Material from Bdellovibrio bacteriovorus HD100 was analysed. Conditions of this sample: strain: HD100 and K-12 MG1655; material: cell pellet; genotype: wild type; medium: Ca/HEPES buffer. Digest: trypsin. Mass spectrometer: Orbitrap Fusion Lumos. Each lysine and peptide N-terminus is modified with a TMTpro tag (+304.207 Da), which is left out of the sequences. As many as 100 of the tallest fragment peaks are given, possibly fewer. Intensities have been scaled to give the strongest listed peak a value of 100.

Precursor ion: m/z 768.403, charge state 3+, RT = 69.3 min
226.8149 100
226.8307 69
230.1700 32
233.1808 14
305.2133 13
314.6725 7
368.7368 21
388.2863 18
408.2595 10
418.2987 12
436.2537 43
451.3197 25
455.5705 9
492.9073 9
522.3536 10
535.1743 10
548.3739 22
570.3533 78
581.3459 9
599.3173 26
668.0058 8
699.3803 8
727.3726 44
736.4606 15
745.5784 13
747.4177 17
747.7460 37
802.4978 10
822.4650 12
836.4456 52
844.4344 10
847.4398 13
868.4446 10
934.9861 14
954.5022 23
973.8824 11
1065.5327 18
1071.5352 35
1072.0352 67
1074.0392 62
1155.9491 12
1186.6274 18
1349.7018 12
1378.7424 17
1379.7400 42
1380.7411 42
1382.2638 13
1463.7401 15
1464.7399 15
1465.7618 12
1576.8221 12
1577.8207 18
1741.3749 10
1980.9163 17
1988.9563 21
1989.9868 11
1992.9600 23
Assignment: MYQINYFTSDKER - almost certain
PTMs: only the fixed ones
Chemical formula: C91[13C]14H161N21[15N]4O30S
Backbone bonds with an ion: 7 of 12
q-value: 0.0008
Source protein: Prepilin-type N-terminal cleavage/methylation domain-containing protein (Bd2725, Q6MJP5)
Location: 67-79
Precursor neutral mass: 2302.187 Da
Residues whose order the peaks leave open: F7-D10, K11-R13
Annotated peaks: 305.21 (whole tag); 368.74 (y3^2); 408.26 (a1); 436.25 (b1); 599.32 (b2); 699.38 (a3); 727.37 (b3); 736.46 (y3); 844.43 (y11-NH3^2); 954.50 (b5); 1186.63 (y7); 1349.70 (y8); 1463.74 (y9); 1464.74 (y9 M+1); 1576.82 (y10); 1577.82 (y10 M+1)